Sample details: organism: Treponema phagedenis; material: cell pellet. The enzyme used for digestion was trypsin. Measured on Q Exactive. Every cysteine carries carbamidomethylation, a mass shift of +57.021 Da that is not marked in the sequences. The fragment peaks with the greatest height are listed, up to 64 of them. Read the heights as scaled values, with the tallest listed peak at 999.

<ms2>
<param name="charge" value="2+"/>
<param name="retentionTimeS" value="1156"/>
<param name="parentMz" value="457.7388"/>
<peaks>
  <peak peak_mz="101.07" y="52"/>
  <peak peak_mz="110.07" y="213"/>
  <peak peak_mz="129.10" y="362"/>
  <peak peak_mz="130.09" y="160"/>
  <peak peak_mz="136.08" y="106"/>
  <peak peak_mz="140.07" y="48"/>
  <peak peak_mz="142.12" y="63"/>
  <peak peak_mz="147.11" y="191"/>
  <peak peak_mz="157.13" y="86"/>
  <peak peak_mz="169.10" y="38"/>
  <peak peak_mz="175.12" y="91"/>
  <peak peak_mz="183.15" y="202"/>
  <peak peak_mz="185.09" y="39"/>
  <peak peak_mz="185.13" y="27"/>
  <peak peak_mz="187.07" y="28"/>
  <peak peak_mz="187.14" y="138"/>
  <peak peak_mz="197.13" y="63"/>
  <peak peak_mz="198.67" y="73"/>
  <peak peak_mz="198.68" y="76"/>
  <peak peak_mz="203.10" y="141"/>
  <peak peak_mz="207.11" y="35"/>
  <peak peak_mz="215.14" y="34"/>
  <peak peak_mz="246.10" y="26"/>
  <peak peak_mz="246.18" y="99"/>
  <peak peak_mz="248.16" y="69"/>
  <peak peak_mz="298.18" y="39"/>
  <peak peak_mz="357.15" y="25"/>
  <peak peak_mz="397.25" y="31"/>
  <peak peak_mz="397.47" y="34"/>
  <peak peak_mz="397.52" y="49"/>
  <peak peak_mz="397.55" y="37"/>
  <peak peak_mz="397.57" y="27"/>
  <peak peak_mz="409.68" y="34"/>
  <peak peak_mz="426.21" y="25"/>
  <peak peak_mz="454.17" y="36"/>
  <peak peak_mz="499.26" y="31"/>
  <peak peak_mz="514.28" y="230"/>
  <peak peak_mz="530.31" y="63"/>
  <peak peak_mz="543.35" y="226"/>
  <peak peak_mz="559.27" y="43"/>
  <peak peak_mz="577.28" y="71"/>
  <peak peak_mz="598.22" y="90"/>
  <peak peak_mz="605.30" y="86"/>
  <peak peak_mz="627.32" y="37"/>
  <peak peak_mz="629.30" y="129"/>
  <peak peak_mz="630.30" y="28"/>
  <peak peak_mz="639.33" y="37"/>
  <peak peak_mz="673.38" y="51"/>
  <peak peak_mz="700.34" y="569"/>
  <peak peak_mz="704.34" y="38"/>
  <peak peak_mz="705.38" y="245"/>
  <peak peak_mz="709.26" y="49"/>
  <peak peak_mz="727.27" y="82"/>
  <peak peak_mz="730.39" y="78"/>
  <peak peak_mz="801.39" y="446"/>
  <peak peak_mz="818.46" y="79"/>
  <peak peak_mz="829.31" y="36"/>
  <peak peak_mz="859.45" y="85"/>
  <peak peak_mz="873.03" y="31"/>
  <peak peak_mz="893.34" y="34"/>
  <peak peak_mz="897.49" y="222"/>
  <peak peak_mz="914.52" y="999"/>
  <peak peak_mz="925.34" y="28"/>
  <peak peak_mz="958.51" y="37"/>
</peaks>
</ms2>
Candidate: ITADANGPR
ID confidence: firm, 99%
PTMs: none; Formula: C37H63N13O14; Cleavages seen: 5 of 8; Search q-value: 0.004; Protein: Chaperone protein DnaK (dnaK, A0A0B7GVT9); Cleavage: one end was not made by the enzyme; Order taken from the database: A5-P8
Ion assignments: 175.12 [y_1]; 187.14 [a_2]; 197.13 [b_2-H2O]; 215.14 [b_2]; 426.21 [y_4-NH3]; 514.28 [y_5]; 629.30 [y_6]; 700.34 [y_7]; 801.39 [y_8]